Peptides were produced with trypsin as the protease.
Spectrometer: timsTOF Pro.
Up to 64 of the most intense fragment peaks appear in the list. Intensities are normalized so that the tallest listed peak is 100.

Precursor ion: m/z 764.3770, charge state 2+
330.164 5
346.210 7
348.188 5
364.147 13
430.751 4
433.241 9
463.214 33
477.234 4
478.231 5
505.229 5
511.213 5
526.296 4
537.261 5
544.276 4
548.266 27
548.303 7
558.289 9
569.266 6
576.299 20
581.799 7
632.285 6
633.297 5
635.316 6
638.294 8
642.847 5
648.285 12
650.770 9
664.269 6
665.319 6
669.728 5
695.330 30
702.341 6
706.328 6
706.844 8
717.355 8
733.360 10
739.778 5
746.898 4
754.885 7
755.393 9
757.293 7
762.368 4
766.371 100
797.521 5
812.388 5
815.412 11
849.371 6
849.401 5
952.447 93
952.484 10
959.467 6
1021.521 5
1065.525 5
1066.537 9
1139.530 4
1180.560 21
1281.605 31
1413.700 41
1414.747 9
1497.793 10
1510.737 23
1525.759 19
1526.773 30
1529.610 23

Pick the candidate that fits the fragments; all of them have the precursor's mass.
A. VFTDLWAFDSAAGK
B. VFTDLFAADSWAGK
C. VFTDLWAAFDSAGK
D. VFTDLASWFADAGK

A; VFTDLWAFDSAAGK.

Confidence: firm, 99%
Interpreted peaks: 766.371 = y8; 952.447 = y9; 463.214 = b4; 1281.605 = y12; 695.330 = y7; 548.266 = y6; 1180.560 = y11; 576.299 = b5; 364.147 = int. FTD; 815.412 = b7-H2O; 433.241 = y5; 558.289 = b5-H2O; 346.210 = y4; 548.303 = a5; 706.328 = y13-NH3(2+); 348.188 = b3; 1065.525 = y10; 330.164 = int. TDL; 762.368 = b6; 477.234 = int. FTDL